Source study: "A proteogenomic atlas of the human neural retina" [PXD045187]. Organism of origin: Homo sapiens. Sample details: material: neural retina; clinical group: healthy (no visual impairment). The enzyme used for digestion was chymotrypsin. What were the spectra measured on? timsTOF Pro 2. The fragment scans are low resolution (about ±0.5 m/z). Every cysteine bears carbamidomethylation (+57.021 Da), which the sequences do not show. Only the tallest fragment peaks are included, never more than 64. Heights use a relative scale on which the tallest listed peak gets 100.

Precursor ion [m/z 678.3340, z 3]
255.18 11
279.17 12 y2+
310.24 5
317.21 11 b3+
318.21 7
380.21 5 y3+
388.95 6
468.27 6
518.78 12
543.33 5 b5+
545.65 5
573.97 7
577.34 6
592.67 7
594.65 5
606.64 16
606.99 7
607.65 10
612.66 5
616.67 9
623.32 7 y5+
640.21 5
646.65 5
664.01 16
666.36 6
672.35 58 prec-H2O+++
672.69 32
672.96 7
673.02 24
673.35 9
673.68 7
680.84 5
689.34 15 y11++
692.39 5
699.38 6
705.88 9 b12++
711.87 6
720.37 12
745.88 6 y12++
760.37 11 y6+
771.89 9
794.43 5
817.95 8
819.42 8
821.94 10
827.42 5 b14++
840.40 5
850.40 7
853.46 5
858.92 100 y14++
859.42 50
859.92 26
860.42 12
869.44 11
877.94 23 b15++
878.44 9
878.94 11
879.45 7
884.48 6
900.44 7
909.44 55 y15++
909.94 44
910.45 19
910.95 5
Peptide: SKTPELNLDQFHDKTPY (secure)
Formula: C91H137N23O30 | Explained intensity: 38% | Taxon: Homo sapiens | Precursor neutral mass: 2031.980 Da | Order not shown by the fragments: S1-K2, P4-E5, N7-F11, D13-K14, P16-Y17